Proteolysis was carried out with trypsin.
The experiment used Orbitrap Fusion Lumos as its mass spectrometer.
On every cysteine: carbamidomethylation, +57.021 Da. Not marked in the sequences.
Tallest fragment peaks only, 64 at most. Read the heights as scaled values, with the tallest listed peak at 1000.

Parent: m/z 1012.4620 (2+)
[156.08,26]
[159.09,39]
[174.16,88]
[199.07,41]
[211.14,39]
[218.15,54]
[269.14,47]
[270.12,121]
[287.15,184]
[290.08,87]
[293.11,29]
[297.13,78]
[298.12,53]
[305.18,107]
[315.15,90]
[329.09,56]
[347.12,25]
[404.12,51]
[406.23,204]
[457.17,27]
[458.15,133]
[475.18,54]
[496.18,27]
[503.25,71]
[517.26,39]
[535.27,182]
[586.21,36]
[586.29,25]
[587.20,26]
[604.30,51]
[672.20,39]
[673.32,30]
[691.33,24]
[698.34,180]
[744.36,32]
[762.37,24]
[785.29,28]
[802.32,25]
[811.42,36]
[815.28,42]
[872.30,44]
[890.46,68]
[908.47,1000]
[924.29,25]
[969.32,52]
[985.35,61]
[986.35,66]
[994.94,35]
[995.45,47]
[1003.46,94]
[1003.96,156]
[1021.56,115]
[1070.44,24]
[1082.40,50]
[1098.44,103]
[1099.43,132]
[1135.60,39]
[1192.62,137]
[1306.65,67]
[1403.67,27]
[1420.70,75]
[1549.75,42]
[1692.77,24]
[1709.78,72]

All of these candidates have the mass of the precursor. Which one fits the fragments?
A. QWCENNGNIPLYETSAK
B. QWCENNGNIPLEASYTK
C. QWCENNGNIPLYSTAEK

A - QWCENNGNIPLYETSAK. Per candidate, the matched b and y ions number 16 for A, 12 for B and 13 for C.

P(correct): 0.99
Peak labels:
ion	m/z
y2	218.15
y3	305.18
y4	406.23
y5	535.27
y6	698.34
y7	811.42
y8	908.47
y9	1021.56
y10	1135.60
y11	1192.62
y12	1306.65
y13	1420.70
y14	1549.75
y15	1709.78
b2	315.15
b3	475.18
y5-18	517.26
y8-18	890.46
y13-17	1403.67
y15-17	1692.77
b2-18	297.13
b2-17	298.12
b3-18	457.17
b3-17	458.15
b4-18	586.21
b4-17	587.20
b6-17	815.28
b7-17	872.30
b8-18	985.35
b9-18	1098.44
b9-17	1099.43
a2	287.15
prec-18(2+)	1003.46
prec-17(2+)	1003.96
internal IP	211.14
internal CE	290.08
internal YE	293.11
internal WC	347.12
internal CEN	404.12
internal PLYE	503.25
internal PLYET	604.30
internal PLYETS	691.33
immonium W	159.09
b8-18 13C	986.35